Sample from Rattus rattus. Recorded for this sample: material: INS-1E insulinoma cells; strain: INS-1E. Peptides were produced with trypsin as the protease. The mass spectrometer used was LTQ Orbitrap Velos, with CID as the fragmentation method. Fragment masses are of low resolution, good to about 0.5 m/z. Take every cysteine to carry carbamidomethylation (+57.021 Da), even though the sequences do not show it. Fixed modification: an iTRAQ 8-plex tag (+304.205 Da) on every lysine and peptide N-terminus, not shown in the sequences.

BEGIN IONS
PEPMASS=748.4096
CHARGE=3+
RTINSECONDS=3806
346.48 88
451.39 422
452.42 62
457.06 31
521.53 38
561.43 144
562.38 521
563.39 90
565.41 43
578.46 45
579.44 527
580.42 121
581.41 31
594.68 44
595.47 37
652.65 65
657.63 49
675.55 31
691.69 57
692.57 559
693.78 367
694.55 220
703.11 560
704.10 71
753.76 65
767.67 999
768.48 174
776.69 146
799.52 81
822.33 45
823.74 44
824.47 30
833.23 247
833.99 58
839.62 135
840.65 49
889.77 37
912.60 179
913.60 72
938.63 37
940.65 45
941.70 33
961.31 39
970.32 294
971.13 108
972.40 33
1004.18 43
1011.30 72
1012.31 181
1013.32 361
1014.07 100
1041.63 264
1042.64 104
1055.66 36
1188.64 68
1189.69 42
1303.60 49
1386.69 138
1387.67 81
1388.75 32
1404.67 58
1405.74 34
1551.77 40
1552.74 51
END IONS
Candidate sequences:
  PYSFIEFDTFIQK, 0.99
Chemical formula: C94[13C]14H159N21[15N]2O28; Monoisotopic mass: 2242.2135 Da; Error: -2.9 ppm; Bonds covered: 10 of 12; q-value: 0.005; Precursor neutral mass: 2242.207 Da; Residues the ladder does not order: P1-Y2, S3-F4
Identified fragments: 451.39 (y1+) | 452.42 (y1+ 13C) | 521.53 (b6++) | 561.43 (y2-H2O+) | 562.38 (y2-NH3+) | 563.39 (y2-NH3+ 13C) | 565.41 (b2+) | 579.44 (y2+) | 580.42 (y2+ 13C) | 675.55 (y3-NH3+) | 692.57 (y3+) | 703.11 (b9++) | 767.67 (b10-H2O++) | 776.69 (b10++) | 799.52 (b4+) | 833.23 (b11++) | 839.62 (y4+) | 840.65 (y4+ 13C) | 912.60 (b5+) | 913.60 (b5+ 13C) | 940.65 (y5+) | 941.70 (y5+ 13C) | 1041.63 (b6+) | 1042.64 (b6+ 13C) | 1055.66 (y6+) | 1188.64 (b7+) | 1189.69 (b7+ 13C) | 1303.60 (b8+) | 1386.69 (b9-H2O+) | 1387.67 (b9-H2O+ 13C) | 1404.67 (b9+) | 1405.74 (b9+ 13C) | 1551.77 (b10+)